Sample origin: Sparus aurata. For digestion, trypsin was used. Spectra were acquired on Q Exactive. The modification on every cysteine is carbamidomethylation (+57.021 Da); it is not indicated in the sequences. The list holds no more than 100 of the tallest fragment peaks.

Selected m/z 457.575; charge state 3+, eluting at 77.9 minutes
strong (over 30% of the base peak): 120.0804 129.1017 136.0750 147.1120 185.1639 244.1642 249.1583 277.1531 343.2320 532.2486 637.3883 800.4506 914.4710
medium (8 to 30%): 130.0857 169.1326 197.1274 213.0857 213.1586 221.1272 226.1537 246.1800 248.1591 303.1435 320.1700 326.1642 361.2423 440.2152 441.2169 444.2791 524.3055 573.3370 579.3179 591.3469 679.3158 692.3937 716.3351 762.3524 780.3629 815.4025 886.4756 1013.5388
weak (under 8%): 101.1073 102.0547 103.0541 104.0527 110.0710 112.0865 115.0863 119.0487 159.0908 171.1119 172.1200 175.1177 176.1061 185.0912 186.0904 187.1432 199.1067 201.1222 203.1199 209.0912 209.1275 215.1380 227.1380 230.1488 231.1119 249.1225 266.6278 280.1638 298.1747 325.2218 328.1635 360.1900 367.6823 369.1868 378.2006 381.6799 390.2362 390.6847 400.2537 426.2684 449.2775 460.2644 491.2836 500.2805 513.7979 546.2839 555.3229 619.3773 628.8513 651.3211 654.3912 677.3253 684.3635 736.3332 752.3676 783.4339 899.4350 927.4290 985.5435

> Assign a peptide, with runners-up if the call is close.
YRPDFTFTPVK [very strong, 99%]

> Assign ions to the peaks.
120.0804,immonium F
136.0750,immonium Y
532.2486,b4
343.2320,y3
147.1120,y1
129.1017,y1-H2O
679.3158,b5
303.1435,b2-NH3
444.2791,y4
130.0857,y1-NH3
591.3469,y5
320.1700,b2
762.3524,b6-H2O
246.1800,y2
780.3629,b6
692.3937,y6
573.3370,y5-H2O
101.1073,immonium K
426.2684,y4-H2O
298.1747,int TPV
651.3211,a5
752.3676,a6
390.6847,b6^2
266.6278,b4^2
325.2218,y3-H2O
927.4290,b7
172.1200,y3^2
369.1868,int RPD
381.6799,b6-H2O^2
280.1638,int TPV-H2O
112.0865,immonium R-NH3
899.4350,a7

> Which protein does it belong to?
GDP-L-fucose synthase (GFUS, A0A671UV42), residues 367 to 377.

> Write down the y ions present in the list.
y1, y2, y3, y4, y5 and y6.

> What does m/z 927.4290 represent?
That peak, m/z 927.4290, is b7: the first 7 residues (YRPDFTF), charge 1+.

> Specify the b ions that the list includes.
b2, b4, b5, b6 and b7.